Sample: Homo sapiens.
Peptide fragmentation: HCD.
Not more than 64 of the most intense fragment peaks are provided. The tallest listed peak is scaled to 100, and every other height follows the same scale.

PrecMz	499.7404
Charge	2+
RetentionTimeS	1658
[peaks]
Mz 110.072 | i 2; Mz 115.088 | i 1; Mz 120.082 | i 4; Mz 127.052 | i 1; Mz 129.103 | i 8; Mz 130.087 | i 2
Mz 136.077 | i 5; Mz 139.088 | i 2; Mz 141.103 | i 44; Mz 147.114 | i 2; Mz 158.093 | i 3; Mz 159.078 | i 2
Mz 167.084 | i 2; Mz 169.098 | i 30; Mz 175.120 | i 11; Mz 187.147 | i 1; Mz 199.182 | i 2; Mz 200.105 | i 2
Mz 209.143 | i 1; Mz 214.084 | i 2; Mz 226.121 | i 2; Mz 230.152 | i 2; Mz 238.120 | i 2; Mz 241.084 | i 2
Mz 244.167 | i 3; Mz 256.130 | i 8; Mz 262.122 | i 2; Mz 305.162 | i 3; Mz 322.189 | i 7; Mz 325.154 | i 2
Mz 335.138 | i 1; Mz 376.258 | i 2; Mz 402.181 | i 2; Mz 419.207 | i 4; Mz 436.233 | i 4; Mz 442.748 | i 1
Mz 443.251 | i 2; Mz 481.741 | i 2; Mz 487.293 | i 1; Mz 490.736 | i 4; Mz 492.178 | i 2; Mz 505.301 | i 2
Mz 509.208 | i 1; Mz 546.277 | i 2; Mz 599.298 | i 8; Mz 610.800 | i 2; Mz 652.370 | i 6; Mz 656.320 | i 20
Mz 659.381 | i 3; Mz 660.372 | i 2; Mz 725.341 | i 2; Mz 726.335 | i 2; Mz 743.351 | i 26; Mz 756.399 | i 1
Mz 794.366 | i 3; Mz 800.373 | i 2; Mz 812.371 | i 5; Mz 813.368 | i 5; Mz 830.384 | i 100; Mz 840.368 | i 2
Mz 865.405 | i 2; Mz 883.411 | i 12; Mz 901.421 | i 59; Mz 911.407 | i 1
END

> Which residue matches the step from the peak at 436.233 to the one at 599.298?
The gap amounts to 163.065; the matching residue is tyrosine (Y) at residue mass 163.063.

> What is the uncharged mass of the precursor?
(m/z − 1.00728) × 2 = 997.466 Da.

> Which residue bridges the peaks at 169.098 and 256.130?
The distance between the peaks is 87.032, which fits the residue mass of serine (S), 87.032.

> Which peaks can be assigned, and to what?
y1 (175.120) | y2 (322.189) | y3 (436.233) | y4 (599.298) | y5 (656.320) | y6 (743.351) | y7 (830.384) | y8 (901.421) | b2 (169.098) | b3 (256.130) | y1-NH3 (158.093) | y2-NH3 (305.162) | y3-NH3 (419.207) | y6-H2O (725.341) | y7-H2O (812.371) | y8-H2O (883.411) | b3-H2O (238.120) | b4-H2O (325.154) | a2 (141.103) | precursor-H2O++ (490.736) | AS internal (159.078) | NF internal (262.122) | GYN internal (335.138) | Imm-F (120.082) | Imm-Y (136.077)

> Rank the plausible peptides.
PASSGYNFR
Probability: 99%